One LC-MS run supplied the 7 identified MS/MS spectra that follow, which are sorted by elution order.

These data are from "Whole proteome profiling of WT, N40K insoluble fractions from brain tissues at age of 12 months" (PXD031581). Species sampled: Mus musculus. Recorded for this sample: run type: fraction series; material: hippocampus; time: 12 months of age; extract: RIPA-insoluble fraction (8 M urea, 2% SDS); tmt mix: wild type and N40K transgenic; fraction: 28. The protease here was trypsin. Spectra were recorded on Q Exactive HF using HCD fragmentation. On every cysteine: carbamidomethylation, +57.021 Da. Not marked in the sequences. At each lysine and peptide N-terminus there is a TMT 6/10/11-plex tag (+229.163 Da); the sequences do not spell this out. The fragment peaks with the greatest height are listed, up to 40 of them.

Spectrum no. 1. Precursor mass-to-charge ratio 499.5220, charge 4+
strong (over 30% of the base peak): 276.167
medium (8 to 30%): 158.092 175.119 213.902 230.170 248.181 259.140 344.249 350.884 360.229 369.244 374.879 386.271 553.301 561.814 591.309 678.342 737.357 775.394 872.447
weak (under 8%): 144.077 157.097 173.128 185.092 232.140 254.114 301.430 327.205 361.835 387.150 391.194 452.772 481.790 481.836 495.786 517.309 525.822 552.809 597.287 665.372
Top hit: RPPRPSSDPPSSLDTR isolated at M+1
Chance of being right: 99%
Labelled peaks:
internal PS-CO 157.097
y1-NH3 158.092
y1 175.119
internal PS 185.092
intact tag 230.170
y2-NH3 259.140
y2 276.167
b4-NH3^2 360.229
b8^3 374.879
b1 386.271
internal PSSD 387.150
y3 391.194
b7-NH3^2 495.786
b8-H2O^2 552.809
b8-NH3^2 553.301
b8^2 561.814
y5 591.309
internal PPSSLD 597.287
y6 678.342
y7 775.394
y8 872.447

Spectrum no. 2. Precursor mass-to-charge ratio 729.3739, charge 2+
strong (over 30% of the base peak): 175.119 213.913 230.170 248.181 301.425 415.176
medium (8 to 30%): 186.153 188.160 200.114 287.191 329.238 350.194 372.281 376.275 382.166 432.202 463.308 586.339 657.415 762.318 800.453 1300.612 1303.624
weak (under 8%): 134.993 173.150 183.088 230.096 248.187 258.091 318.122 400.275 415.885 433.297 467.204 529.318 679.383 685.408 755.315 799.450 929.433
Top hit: GIEGVNPEPCR isolated at M+1
Chance of being right: 99%
Labelled peaks:
y1 175.119
intact tag 230.170
b1 287.191
y2-NH3 318.122
a2 372.281
b2 400.275
y3-NH3 415.176
y3 432.202
b3 529.318
b4 586.339
a5 657.415
b5 685.408
y6-NH3 755.315
b6 799.450
b6+i 800.453

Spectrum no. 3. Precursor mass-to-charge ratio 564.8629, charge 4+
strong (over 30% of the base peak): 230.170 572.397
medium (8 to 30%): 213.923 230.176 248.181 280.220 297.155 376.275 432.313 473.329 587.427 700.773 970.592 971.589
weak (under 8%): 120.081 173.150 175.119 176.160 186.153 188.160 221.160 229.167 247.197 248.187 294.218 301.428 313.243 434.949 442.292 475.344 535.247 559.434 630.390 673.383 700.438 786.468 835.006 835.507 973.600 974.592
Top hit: KPAQLSENKPVK isolated at M+1
Chance of being right: 99%
Labelled peaks:
intact tag 230.170
b1^2 294.218
internal PAQ 297.155
y1 376.275
b4^2 442.292
y2 475.344
a1 559.434
y3 572.397
b1 587.427
y7^2 630.390
y11^2 835.006
y11^2+i 835.507

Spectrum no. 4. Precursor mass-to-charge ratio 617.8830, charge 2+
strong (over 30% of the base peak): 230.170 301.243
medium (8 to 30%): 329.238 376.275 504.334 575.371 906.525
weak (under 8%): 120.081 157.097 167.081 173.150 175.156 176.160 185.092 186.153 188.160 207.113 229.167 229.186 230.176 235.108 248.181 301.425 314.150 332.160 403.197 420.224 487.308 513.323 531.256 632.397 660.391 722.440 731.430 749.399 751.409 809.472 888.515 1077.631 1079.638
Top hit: VPSFAQK
Chance of being right: 99%
Labelled peaks:
imm(F) 120.081
internal PS-CO 157.097
internal PS-H2O 167.081
internal PS 185.092
internal SF-CO 207.113
intact tag 230.170
internal SF 235.108
a1 301.243
internal PSF-H2O 314.150
b1 329.238
internal PSF 332.160
y1 376.275
internal PSFA 403.197
y2-NH3 487.308
y2 504.334
b3 513.323
internal PSFAQ 531.256
y3 575.371
a4 632.397
b4 660.391
y4 722.440
b5 731.430
y5 809.472
y6-H2O 888.515
y6 906.525

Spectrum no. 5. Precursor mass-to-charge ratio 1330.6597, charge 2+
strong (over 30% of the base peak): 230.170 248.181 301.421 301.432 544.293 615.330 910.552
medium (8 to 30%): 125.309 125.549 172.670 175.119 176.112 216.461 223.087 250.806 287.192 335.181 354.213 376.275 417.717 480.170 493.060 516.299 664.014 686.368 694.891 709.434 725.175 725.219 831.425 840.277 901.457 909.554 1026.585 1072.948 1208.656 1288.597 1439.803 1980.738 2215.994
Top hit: GGAEAAGSAGGAAGGDM[Oxidation]TDSIPLQPVR isolated at M+2
Chance of being right: 90%
Labelled peaks:
y1 175.119
intact tag 230.170
b1 287.192
y3-NH3 354.213
a4 516.299
b4 544.293
b5 615.330
b6 686.368
y6 709.434
b9 901.457
y8 909.554
y8+i 910.552
y11-CH4SO 1208.656

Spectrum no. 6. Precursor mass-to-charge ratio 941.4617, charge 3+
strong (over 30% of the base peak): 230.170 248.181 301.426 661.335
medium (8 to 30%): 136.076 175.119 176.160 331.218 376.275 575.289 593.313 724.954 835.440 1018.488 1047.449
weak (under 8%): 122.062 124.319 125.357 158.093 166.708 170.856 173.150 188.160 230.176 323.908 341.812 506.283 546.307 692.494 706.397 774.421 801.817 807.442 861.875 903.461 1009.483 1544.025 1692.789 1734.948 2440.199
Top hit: TTNDLEDSYGQEWTYEQRK isolated at M+1
Chance of being right: 85%
Alternative assignments: something unlisted (15%)
Labelled peaks:
imm(Y) 136.076
intact tag 230.170
b1 331.218
y1 376.275
b3 546.307
b4 661.335
b5 774.421
b6 903.461
b7 1018.488

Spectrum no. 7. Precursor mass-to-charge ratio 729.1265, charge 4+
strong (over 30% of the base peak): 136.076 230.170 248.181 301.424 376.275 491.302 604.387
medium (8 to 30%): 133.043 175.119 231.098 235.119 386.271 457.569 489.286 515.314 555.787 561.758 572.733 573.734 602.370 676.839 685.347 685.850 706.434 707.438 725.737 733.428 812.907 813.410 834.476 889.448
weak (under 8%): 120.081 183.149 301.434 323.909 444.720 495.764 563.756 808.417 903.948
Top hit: REPREEVEDVSSYLCTELDK isolated at M+1
Chance of being right: 90%
Labelled peaks:
imm(C(cam)) 133.043
imm(Y) 136.076
intact tag 230.170
internal TE 231.098
y1 376.275
b1 386.271
y2 491.302
b2 515.314
y3 604.387
b9-NH3^2 676.839
b9^2 685.347
b9^2+i 685.850
y4 733.428
b12-H2O^2 812.907
b12-H2O^2+i 813.410
y5 834.476